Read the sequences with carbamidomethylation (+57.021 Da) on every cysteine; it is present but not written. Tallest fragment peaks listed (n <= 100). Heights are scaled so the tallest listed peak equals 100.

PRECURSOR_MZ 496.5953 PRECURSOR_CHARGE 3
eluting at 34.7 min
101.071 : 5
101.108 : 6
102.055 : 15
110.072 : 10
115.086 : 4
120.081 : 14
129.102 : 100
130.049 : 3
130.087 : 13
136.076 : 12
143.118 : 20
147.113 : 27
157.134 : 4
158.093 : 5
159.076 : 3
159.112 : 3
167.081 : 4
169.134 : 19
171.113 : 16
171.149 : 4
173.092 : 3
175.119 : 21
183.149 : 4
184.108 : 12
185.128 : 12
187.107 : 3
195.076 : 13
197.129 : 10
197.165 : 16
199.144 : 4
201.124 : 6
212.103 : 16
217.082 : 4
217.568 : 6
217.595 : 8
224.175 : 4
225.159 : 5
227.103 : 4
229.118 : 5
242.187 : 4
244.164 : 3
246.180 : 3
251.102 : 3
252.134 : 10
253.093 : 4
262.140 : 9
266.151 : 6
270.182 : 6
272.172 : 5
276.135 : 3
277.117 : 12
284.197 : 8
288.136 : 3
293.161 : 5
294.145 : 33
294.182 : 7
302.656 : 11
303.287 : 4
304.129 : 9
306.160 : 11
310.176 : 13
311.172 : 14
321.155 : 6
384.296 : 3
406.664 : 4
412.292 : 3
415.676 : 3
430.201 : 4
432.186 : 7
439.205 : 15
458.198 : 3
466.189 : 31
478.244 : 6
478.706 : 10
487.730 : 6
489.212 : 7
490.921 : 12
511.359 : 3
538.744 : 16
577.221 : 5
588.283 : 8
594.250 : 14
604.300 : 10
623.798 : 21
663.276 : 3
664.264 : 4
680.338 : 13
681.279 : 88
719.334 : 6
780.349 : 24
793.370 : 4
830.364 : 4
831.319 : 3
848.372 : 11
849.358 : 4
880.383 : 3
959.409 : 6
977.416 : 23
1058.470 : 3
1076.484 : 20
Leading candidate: KIAVVEEDGREDK 0.99
Modifications: none
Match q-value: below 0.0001
From protein: Liprin-alpha-2 (PPFIA2, O75334)
Position in protein: 754-766
Species: Homo sapiens
Stretches of unproven order: G9-E11
Peak identities:
y1+	147.113
y2+	262.140
y5+	604.300
y5++	302.656
y6+	719.334
y7+	848.372
y8+	977.416
y8++	489.212
y9+	1076.484
y9++	538.744
y10++	588.283
y11++	623.798
y12++	680.338
b2+	242.187
b4+	412.292
b5+	511.359
y1-H2O+	129.102
y1-NH3+	130.087
y5-NH3++	294.145
y7-H2O+	830.364
y8-H2O+	959.409
y9-H2O+	1058.470
b2-H2O+	224.175
b2-NH3+	225.159
a1+	101.108
a4+	384.296
parent-NH3+++	490.921
internal AVV	270.182
internal IAV	284.197
internal EDGR	458.198
immonium E	102.055
Probable co-eluting peptide: NPVSQCMR [z=2] - y1+ 175.119, b2+ 212.103, y2+ 306.160, b3+ 311.172, y3+ 466.189, y4+ 594.250, y5+ 681.279, y6+ 780.349

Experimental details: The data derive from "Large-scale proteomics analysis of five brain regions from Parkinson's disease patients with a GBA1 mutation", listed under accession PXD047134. The sample was obtained from Homo sapiens. Digestion protease: trypsin. Acquisition: HCD on Q Exactive HF.